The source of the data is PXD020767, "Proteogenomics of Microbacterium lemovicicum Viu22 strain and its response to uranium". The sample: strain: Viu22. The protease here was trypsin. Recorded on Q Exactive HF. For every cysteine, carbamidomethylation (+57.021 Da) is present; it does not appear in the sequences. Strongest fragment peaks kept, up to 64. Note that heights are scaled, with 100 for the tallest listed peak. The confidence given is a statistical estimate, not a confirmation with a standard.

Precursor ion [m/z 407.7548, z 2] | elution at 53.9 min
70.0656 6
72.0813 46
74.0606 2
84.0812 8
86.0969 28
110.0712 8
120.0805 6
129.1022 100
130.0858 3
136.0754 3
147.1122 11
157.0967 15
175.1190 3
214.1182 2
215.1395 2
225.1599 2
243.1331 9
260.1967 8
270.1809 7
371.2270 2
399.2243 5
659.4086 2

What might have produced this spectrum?
1. GVGVLEIK, strong

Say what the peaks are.
| m/z | ion |
|---|---|
| 72.0813 | Imm-V |
| 84.0812 | Imm-K-17 |
| 86.0969 | Imm-L/I |
| 129.1022 | a2 |
| 130.0858 | y1-17 |
| 147.1122 | y1 |
| 157.0967 | b2 |
| 214.1182 | b3 |
| 215.1395 | LE-28 internal |
| 243.1331 | LE internal |
| 260.1967 | y2 |
| 270.1809 | GVL internal |
| 371.2270 | y3-18 |
| 399.2243 | GVLE internal |